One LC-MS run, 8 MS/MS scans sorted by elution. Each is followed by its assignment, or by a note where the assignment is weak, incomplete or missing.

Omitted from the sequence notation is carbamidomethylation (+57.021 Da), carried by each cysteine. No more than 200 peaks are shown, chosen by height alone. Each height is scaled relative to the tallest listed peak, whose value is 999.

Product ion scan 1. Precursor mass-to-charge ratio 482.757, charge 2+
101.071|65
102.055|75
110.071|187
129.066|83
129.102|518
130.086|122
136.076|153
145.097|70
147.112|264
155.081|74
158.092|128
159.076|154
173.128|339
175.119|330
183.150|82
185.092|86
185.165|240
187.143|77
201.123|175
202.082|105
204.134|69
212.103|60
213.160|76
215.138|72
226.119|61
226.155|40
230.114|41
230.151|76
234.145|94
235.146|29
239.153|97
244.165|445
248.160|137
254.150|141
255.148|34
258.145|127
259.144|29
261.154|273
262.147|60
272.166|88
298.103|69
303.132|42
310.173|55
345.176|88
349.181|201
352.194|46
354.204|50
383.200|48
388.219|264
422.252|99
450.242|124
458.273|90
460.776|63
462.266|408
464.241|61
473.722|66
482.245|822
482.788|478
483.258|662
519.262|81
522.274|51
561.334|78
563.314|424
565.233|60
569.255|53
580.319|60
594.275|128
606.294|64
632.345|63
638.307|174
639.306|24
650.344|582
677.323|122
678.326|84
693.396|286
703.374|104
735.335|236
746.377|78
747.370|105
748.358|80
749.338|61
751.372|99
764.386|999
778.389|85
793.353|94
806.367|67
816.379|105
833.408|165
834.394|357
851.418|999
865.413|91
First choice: LSNSTISSR (confident)
Peak assignments: y1-NH3 = 158.09; a2 = 173.13; y1 = 175.12; internal TI-CO = 187.14; b2 = 201.12; internal SN = 202.08; internal TI = 215.14; y2 = 262.15; y3 = 349.18; y4 = 462.27; y5 = 563.31; y6 = 650.34; y7-H2O = 746.38; y7 = 764.39; y8-H2O = 833.41; y8-NH3 = 834.39; y8 = 851.42

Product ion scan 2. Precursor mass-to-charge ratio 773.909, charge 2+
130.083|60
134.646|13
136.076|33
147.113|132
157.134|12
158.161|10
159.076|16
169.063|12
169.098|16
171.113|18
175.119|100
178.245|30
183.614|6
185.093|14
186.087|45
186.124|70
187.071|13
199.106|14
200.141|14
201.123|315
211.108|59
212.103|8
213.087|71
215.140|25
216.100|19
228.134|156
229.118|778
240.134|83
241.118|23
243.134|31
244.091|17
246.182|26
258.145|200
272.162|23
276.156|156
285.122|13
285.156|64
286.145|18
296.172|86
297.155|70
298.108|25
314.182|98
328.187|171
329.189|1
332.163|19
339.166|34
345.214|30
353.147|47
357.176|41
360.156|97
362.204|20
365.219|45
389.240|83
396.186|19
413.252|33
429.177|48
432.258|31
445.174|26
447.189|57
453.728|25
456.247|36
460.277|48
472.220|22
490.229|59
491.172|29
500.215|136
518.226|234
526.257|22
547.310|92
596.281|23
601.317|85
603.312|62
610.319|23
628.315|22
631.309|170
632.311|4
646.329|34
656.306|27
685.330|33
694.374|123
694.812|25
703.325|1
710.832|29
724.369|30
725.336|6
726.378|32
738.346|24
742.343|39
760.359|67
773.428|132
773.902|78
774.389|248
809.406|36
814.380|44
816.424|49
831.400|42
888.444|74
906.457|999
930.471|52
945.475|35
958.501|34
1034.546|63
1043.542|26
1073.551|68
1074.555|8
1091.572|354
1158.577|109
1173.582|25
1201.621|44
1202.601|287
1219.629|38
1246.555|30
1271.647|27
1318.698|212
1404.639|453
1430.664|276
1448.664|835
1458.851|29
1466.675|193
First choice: VEVQGKPDFSAIEK (leaning)
Peak assignments: y1 = 147.11; internal SA = 159.08; internal PD-CO = 185.09; internal QG = 186.09; internal GK = 186.12; internal VQ-CO = 200.14; a2 = 201.12; b2-H2O = 211.11; internal PD = 213.09; internal IE-CO = 215.14; internal VQ = 228.13; b2 = 229.12; internal IE = 243.13; y2-H2O = 258.15; internal SAI = 272.16; y2 = 276.16; internal VQG = 285.16; internal QGK = 314.18; b3 = 328.19; b3 13C = 329.19; internal EVQ-H2O = 339.17; internal EVQ = 357.18; internal PDF = 360.16; y3 = 389.24; internal VQGK = 413.25; internal PDFS = 447.19; y8^2 = 453.73; b4 = 456.25; y4 = 460.28; internal PDFSA = 518.23; y5 = 547.31; y11-H2O^2 = 601.32; y11^2 = 610.32; internal PDFSAI = 631.31; internal PDFSAI 13C = 632.31; y6 = 694.37; y13^2 = 724.37; y7 = 809.41; y8-H2O = 888.44; y8 = 906.46; y9 = 1034.55; y10-H2O = 1073.55; y10-H2O 13C = 1074.56; y10 = 1091.57; b11 = 1158.58; y11-H2O = 1201.62; y11-NH3 = 1202.60; y11 = 1219.63; b12 = 1271.65; y12 = 1318.70

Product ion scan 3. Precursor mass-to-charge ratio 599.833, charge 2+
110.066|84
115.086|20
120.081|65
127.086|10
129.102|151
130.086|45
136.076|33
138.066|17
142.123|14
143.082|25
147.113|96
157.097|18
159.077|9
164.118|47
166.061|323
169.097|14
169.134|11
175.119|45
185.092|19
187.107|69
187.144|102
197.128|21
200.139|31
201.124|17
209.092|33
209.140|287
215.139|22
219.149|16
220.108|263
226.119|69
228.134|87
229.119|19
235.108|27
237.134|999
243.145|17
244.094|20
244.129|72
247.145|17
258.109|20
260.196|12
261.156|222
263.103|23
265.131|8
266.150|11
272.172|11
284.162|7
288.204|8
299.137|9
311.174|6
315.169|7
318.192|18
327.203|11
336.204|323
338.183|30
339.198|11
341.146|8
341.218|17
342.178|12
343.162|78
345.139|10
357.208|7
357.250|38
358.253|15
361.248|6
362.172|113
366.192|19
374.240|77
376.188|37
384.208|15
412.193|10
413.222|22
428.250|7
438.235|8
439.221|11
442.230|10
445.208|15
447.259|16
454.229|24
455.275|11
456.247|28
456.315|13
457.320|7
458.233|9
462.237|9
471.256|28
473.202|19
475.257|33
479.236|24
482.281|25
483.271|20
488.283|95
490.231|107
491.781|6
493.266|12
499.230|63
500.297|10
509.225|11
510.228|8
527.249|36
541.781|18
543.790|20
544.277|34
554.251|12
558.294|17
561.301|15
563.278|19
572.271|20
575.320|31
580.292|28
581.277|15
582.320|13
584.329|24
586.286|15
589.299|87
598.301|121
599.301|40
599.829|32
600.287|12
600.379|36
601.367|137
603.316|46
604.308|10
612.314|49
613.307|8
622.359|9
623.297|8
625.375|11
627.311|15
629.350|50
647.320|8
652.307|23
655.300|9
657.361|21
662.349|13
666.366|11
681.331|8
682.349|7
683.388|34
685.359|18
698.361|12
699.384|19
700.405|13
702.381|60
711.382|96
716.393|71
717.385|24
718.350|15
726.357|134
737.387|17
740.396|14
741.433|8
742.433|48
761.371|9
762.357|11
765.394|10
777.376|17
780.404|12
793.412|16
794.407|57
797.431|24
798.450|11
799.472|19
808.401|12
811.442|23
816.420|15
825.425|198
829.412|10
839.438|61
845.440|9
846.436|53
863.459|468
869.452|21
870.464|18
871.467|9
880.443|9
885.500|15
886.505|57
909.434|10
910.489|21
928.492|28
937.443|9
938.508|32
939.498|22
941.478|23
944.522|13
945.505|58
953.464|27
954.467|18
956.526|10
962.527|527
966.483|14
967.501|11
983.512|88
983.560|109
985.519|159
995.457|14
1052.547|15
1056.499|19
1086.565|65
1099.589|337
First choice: unidentified

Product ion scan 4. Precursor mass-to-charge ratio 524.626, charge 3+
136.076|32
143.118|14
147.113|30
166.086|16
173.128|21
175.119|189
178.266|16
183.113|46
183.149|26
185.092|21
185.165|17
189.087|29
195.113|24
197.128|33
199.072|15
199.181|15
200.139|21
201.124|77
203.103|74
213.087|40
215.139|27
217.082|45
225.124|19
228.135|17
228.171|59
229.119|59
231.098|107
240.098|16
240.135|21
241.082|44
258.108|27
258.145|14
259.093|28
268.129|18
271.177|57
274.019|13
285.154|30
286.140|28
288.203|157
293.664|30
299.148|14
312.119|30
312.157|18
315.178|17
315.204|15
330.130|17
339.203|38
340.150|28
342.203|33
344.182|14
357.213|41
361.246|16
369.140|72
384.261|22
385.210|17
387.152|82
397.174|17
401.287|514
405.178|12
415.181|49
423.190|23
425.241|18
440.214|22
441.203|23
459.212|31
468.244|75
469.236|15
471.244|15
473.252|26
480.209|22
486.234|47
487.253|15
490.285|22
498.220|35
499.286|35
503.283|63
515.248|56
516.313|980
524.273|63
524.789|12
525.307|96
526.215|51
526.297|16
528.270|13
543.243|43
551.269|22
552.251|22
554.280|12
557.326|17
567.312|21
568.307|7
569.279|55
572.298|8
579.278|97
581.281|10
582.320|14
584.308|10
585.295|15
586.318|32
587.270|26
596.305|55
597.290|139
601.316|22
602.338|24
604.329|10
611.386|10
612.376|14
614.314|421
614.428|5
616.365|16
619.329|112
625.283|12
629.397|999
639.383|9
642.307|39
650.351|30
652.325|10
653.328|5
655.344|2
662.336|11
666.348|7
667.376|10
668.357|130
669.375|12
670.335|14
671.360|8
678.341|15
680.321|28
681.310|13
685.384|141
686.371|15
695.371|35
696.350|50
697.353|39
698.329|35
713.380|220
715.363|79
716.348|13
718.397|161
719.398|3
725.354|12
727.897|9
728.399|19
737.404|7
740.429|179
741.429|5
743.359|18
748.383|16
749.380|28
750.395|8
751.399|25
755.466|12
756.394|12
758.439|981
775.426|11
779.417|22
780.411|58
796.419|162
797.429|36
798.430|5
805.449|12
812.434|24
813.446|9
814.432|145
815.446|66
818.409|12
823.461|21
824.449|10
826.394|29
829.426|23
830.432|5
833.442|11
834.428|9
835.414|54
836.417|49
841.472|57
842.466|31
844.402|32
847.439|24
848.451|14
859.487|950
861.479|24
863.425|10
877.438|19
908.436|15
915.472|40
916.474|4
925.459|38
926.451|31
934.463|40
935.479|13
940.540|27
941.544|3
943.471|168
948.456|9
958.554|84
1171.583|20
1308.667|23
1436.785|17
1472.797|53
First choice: VKQ(deam)EQVTELDLLR (confident)
Peak assignments: internal VT-CO = 173.13; y1 = 175.12; internal VT-H2O = 183.11; internal QV-CO = 200.14; internal VT = 201.12; internal TE-CO = 203.10; internal TE-H2O = 213.09; internal QV = 228.14; b2 = 228.17; internal LD = 229.12; internal TE = 231.10; internal EQ-H2O = 240.10; internal Q(deam)E-H2O = 241.08; internal EQ = 258.11; internal KQ(deam) = 258.15; internal Q(deam)E = 259.09; y2-NH3 = 271.18; y2 = 288.20; b5-NH3^2 = 299.15; y5^2 = 315.20; b3-H2O = 339.20; internal LDL = 342.20; internal TEL = 344.18; b3 = 357.21; internal Q(deam)EQ-H2O = 369.14; y3-NH3 = 384.26; internal Q(deam)EQ = 387.15; y3 = 401.29; internal TELD = 459.21; b4-H2O = 468.24; internal ELDL = 471.24; y4-NH3 = 499.29; internal KQ(deam)EQ = 515.25; y4 = 516.31; a5 = 586.32; b5-H2O = 596.31; b5-NH3 = 597.29; y5-H2O = 611.39; y5-NH3 = 612.38; b5 = 614.31; y5 = 629.40; a6 = 685.38; b6-H2O = 695.37; b6-NH3 = 696.35; b6-NH3 13C = 697.35; b6 = 713.38; y12-H2O^2 = 727.90; y6-H2O = 740.43; y6-H2O 13C = 741.43; y6 = 758.44; b7-H2O = 796.42; b7-H2O 13C = 797.43; b7-H2O 13C2 = 798.43; b7 = 814.43; y7-H2O = 841.47; y7-NH3 = 842.47; y7 = 859.49; a8 = 915.47; a8 13C = 916.47; b8-H2O = 925.46; y8-H2O = 940.54; y8-H2O 13C = 941.54; b8 = 943.47; y8 = 958.55; b10 = 1171.58; y12 = 1472.80

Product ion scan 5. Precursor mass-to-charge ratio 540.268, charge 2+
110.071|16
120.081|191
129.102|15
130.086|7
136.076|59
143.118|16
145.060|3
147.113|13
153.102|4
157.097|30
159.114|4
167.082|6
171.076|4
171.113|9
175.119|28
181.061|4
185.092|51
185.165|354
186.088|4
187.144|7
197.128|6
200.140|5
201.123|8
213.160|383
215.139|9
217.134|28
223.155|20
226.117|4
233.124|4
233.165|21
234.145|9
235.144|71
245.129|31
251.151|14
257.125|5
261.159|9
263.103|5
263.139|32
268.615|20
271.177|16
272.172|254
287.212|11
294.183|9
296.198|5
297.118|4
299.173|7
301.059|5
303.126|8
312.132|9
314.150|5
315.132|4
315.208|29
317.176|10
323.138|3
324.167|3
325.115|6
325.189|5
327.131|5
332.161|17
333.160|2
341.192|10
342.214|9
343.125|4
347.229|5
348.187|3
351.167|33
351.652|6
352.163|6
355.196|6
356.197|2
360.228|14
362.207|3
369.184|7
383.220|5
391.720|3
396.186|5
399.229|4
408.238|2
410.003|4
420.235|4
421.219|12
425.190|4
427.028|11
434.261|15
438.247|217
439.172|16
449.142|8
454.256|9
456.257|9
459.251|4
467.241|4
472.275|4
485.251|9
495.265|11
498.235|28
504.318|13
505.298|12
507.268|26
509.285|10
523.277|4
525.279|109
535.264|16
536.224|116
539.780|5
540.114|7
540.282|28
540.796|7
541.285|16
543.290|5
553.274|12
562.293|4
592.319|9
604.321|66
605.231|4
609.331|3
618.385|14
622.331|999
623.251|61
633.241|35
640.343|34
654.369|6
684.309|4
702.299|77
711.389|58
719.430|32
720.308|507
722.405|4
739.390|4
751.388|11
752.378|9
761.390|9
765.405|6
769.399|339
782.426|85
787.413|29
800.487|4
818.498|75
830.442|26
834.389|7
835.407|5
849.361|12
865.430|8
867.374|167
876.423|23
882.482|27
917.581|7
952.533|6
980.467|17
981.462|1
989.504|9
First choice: VLFPSPS(ph)PR (confident)
Peak assignments: imm. F = 120.08; internal PS-CO = 157.10; internal PS-H2O = 167.08; y1 = 175.12; internal PS = 185.09; a2 = 185.17; b2 = 213.16; internal FP-CO = 217.13; internal LF-CO = 233.17; internal FP = 245.13; internal LF = 261.16; y4^2 = 268.62; y2 = 272.17; y5-H2O^2 = 303.13; y5^2 = 312.13; internal FPS-H2O = 314.15; internal FPS = 332.16; y3-H3PO4 = 341.19; b3-H2O = 342.21; y6-H2O^2 = 351.65; b3 = 360.23; y7-H2O^2 = 425.19; y4-H3PO4 = 438.25; y3 = 439.17; internal PSPS(ph) = 449.14; y5-H3PO4 = 525.28; y4 = 536.22; y6-H3PO4 = 622.33; y5 = 623.25; y6-H2O = 702.30; y6 = 720.31; y7-H3PO4 = 769.40; y7-H2O = 849.36; y7 = 867.37; y8-H3PO4 = 882.48; y8 = 980.47; y8 13C = 981.46

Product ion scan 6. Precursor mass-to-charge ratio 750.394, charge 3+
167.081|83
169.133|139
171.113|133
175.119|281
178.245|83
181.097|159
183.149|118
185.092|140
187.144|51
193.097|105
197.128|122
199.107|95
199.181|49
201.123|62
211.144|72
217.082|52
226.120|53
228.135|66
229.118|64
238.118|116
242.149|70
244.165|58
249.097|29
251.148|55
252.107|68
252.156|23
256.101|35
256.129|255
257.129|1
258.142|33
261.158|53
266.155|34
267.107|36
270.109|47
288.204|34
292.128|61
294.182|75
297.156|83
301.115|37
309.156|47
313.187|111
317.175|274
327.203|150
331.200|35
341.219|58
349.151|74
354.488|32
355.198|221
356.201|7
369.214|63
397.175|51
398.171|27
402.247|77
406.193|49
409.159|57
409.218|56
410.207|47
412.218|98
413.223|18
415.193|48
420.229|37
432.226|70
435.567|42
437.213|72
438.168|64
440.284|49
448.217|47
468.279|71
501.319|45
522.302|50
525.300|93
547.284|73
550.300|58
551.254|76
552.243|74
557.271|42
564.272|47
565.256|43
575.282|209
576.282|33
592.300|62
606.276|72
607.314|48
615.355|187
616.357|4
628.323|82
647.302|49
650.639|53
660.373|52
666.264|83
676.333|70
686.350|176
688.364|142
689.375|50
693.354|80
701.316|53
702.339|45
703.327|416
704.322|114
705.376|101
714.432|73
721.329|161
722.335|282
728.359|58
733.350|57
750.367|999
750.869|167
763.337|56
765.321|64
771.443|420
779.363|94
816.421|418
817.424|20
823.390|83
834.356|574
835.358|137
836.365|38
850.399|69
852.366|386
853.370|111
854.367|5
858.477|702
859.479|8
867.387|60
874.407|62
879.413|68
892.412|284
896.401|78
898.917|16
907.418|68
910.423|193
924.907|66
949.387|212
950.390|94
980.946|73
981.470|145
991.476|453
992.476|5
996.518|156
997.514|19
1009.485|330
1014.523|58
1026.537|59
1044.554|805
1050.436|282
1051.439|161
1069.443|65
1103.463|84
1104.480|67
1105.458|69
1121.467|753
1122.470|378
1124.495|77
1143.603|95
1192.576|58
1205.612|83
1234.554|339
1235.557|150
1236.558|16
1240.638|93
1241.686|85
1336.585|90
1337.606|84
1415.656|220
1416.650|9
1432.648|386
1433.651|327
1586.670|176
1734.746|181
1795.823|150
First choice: IIGEHGDTSVPVWSGVNVAGVR (confident)
Peak assignments: y1 = 175.12; a2 = 199.18; internal VAG = 228.14; internal VNV = 313.19; internal VAGV = 327.20; y4 = 402.25; internal IGEH = 437.21; a5 = 522.30; b5 = 550.30; b6 = 607.31; y6 = 615.36; y6 13C = 616.36; y14-NH3^2 = 705.38; y8 = 771.44; b8 = 823.39; y9 = 858.48; y9 13C = 859.48; b9-H2O = 892.41; b9 = 910.42; b10-H2O = 991.48; b10-H2O 13C = 992.48; b10 = 1009.49; y10-H2O = 1026.54; y10 = 1044.55; b12 = 1205.61

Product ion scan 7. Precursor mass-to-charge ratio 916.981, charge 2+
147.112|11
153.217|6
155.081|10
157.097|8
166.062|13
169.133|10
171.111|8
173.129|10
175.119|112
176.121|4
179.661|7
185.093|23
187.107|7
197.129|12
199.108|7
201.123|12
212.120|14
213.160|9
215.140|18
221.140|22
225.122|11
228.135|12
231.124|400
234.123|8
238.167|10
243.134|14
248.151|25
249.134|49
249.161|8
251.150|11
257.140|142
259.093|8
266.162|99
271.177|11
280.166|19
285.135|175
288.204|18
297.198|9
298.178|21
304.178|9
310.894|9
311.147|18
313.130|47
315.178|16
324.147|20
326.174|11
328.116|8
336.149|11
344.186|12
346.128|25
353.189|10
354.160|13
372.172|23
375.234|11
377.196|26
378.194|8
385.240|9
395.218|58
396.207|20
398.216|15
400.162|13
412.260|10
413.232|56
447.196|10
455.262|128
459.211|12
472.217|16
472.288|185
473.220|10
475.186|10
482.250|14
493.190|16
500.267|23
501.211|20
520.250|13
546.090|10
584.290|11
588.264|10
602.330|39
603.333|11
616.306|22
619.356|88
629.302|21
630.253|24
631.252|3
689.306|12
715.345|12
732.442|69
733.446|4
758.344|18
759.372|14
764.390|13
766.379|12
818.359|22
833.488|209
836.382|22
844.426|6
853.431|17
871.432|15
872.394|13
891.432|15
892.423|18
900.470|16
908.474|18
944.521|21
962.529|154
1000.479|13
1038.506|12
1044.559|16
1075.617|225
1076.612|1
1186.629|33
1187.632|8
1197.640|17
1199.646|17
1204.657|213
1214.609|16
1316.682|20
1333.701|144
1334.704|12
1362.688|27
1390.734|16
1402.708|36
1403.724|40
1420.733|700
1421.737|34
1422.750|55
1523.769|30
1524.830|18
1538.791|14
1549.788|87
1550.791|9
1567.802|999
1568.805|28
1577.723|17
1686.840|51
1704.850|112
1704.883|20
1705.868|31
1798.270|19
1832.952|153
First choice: KHFSEELETLFPSIR (leaning)
Peak assignments: internal PS-CO = 157.10; internal SI-CO = 173.13; y1 = 175.12; y1 13C = 176.12; internal PS = 185.09; internal TL-H2O = 197.13; internal SI = 201.12; internal TL = 215.14; internal EL-H2O = 225.12; a2 = 238.17; internal EL = 243.13; b2-H2O = 248.15; b2-NH3 = 249.13; internal HF-CO = 257.14; internal EE = 259.09; b2 = 266.16; y2-NH3 = 271.18; internal PSI-H2O = 280.17; internal HF = 285.14; y2 = 288.20; internal PSI = 298.18; y3 = 375.23; b3-H2O = 395.22; b3-NH3 = 396.21; b3 = 413.23; y4-NH3 = 455.26; internal SEEL = 459.21; y4 = 472.29; b4-H2O = 482.25; internal FSEE = 493.19; b4 = 500.27; internal HFSE = 501.21; y5-NH3 = 602.33; y5-NH3 13C = 603.33; y5 = 619.36; b5 = 629.30; y6 = 732.44; y6 13C = 733.45; b6 = 758.34; y7 = 833.49; y14-NH3^2 = 844.43; b7 = 871.43; prec-NH3^2 = 908.47; y8-H2O = 944.52; y8 = 962.53; b8 = 1000.48; y9 = 1075.62; y9 13C = 1076.61; y10 = 1204.66; b10 = 1214.61; y11-NH3 = 1316.68; y11 = 1333.70; y11 13C = 1334.70; y12 = 1420.73; y12 13C = 1421.74; y12 13C2 = 1422.75; y13-H2O = 1549.79; y13-H2O 13C = 1550.79; y13 = 1567.80; y13 13C = 1568.81; y14-H2O = 1686.84; y14 = 1704.85; prec = 1832.95

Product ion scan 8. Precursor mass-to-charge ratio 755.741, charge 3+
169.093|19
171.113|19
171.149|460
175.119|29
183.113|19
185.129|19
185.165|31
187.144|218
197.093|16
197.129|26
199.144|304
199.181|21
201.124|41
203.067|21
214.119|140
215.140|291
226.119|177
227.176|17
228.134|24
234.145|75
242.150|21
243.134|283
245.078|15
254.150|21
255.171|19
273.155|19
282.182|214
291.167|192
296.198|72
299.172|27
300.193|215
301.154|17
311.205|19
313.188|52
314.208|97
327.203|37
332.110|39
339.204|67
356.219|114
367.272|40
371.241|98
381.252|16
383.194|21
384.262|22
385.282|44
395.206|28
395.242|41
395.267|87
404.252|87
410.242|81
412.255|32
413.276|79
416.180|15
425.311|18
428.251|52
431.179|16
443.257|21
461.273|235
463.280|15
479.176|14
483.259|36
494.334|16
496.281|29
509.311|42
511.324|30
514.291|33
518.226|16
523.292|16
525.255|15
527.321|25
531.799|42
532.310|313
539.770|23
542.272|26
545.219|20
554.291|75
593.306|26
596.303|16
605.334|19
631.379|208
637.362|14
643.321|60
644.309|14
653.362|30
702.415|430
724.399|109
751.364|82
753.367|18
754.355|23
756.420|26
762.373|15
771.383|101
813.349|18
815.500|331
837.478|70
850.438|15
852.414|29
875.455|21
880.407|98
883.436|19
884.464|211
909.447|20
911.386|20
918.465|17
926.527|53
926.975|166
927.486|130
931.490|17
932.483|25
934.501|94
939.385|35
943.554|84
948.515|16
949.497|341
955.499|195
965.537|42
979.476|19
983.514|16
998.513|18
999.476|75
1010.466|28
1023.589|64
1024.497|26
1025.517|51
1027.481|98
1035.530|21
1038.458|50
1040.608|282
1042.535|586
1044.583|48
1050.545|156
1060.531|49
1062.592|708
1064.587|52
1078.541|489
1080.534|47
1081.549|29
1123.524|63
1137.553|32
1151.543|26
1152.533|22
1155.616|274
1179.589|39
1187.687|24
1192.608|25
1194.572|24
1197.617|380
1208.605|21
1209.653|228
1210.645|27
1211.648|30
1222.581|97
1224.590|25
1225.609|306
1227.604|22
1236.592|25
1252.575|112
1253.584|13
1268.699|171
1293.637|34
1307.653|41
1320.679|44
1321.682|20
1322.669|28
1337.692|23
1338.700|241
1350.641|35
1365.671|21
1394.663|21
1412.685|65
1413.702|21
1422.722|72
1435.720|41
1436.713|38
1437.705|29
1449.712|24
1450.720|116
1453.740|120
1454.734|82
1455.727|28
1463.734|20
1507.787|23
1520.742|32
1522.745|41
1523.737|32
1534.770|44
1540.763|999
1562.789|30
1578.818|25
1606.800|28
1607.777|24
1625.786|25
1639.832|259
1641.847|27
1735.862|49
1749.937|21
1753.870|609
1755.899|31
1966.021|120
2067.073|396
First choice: VVTLVNVSDEFPQIAVAGLGSK with a sodium ion in place of a proton (+21.982 Da) (unlocalised) (fairly confident)
Peak assignments: internal AV = 171.11; a2 = 171.15; internal VT-H2O = 183.11; internal IA = 185.13; internal TL-CO = 187.14; internal TL-H2O = 197.13; b2 = 199.14; internal VT = 201.12; internal SD = 203.07; internal VN = 214.12; internal TL = 215.14; internal PQ = 226.12; internal VAG = 228.13; y2 = 234.15; internal QI = 242.15; y3-H2O = 273.16; b3-H2O = 282.18; y3 = 291.17; internal VTL-H2O = 296.20; internal AVAG = 299.17; b3 = 300.19; internal VNV = 313.19; internal VTL = 314.21; internal LVN = 327.20; internal PQI = 339.20; a4 = 385.28; b4-H2O = 395.27; y4 = 404.25; internal PQIA = 410.24; internal QIAV = 412.26; b4 = 413.28; internal NVSD = 416.18; internal TLVN = 428.25; y5-H2O = 443.26; y5 = 461.27; y10-H2O^2 = 463.28; b5-H2O = 494.33; internal PQIAV = 509.31; y6 = 532.31; y7 = 631.38; y8 = 702.42; y15-NH3^2 = 762.37; y9 = 815.50; y18-NH3^2 = 918.47; y10-NH3 = 926.53; y18^2 = 926.98; y10 = 943.55; y19^2 = 983.51; y11-NH3 = 1023.59; y11 = 1040.61; a10 = 1050.55; b10-H2O = 1060.53; b10 = 1078.54; y12 = 1187.69; a11 = 1197.62; b11 = 1225.61; b12 = 1322.67; y13 = 1338.70; a13 = 1422.72; y14-H2O = 1435.72; y14-H2O 13C = 1436.71; y14-H2O 13C2 = 1437.71; b13 = 1450.72; y14 = 1453.74; y14 13C = 1454.73; y14 13C2 = 1455.73; y15-H2O = 1522.75; y15-H2O 13C = 1523.74; y15 = 1540.76; y16 = 1639.83; y17-H2O = 1735.86; y17 = 1753.87; y19 = 1966.02; y20 = 2067.07

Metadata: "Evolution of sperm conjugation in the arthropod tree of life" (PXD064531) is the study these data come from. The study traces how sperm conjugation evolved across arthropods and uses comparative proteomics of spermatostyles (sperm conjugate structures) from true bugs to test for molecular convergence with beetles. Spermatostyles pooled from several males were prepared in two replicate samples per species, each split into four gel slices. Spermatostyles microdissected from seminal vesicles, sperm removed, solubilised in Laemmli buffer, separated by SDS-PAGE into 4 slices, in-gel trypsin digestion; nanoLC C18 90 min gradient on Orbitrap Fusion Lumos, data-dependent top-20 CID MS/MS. Conditions of this sample: organism: Cuerna striata; material: spermatostyles (pooled from several males); extract: SDS-PAGE gel slice, in-gel tryptic digest; fraction: gel slice 2. Proteins were digested with trypsin. Note that the instrument was Orbitrap Fusion Lumos.